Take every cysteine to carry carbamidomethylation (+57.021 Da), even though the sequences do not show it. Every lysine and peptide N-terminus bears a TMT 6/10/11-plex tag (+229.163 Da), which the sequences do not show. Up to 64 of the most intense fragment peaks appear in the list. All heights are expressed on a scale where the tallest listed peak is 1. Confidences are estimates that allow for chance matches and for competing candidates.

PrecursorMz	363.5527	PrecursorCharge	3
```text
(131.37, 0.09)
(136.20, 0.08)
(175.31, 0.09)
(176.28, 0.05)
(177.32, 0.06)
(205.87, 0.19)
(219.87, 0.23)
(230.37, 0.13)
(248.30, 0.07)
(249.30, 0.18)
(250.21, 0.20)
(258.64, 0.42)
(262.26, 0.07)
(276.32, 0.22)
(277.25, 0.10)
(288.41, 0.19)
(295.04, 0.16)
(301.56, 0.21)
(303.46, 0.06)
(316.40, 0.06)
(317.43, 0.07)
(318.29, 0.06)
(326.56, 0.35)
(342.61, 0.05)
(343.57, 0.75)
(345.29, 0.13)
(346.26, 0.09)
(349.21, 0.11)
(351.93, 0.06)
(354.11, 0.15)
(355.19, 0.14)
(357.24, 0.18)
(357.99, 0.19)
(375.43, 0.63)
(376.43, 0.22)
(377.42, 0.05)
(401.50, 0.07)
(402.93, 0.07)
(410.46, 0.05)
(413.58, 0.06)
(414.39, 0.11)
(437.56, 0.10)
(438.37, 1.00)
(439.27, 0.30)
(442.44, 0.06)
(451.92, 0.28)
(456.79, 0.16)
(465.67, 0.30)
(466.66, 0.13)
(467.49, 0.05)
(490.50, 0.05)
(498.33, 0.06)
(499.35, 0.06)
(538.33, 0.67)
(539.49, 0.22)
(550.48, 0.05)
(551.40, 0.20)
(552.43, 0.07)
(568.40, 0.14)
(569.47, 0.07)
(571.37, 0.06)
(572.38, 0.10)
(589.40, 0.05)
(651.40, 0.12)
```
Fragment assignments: 136.20 [immonium Y] | 175.31 [y1] | 219.87 [b2²⁺] | 276.32 [b3²⁺] | 288.41 [y2] | 326.56 [y5²⁺] | 375.43 [y3] | 376.43 [y3 iso1] | 401.50 [b5²⁺] | 410.46 [a2] | 438.37 [b2] | 439.27 [b2 iso1] | 538.33 [y4] | 539.49 [y4 iso1] | 551.40 [b3] | 552.43 [b3 iso1] | 651.40 [y5]
Sequences that fit:
  AHLYSLR (0.95)
Formula: C47[13C]4H82N13[15N]O12
Monoisotopic mass: 1087.6341 Da
Precursor mass error: +2.0 ppm
Cleavages seen: 5 of 6
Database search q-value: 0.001
Protein's organism: Mus musculus

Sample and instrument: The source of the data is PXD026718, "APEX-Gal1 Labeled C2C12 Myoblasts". Species sampled: Mus musculus. Proteolysis was carried out with trypsin. Run on Orbitrap Fusion, fragmented with CID. Fragment m/z values are accurate only to about 0.5.